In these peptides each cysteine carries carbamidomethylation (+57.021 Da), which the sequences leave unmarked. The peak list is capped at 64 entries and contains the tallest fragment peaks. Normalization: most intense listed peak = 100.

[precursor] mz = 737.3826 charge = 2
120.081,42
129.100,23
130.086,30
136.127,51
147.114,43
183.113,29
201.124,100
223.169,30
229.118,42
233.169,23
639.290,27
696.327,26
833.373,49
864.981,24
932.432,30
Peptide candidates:
1. EVVTLVHGEEAYK (0.99)
Molecular formula: C66H104N16O22
Calculated mass: 1472.7511 Da
Precursor mass error: -0.3 ppm
Share of listed intensity explained: 65%
Backbone bonds with an ion: 6 of 12
Taxon: Streptococcus pneumoniae
Precursor neutral mass: 1472.751 Da
Peak annotations:
129.100: y1-H2O
130.086: y1-NH3
147.114: y1
201.124: a2
229.118: b2
639.290: y5
696.327: y6
833.373: y7
932.432: y8

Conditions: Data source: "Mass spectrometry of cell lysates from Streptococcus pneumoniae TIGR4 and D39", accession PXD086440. The study covers Streptococcus pneumoniae TIGR4 and Streptococcus pneumoniae D39. Conditions of this sample: strain: TIGR4; genotype: wild type; material: cell lysate; extract: size-exclusion fractions 4-5, >10 kDa, SDS-PAGE band. The digesting enzyme was trypsin. The mass spectrometer was Q Exactive HF.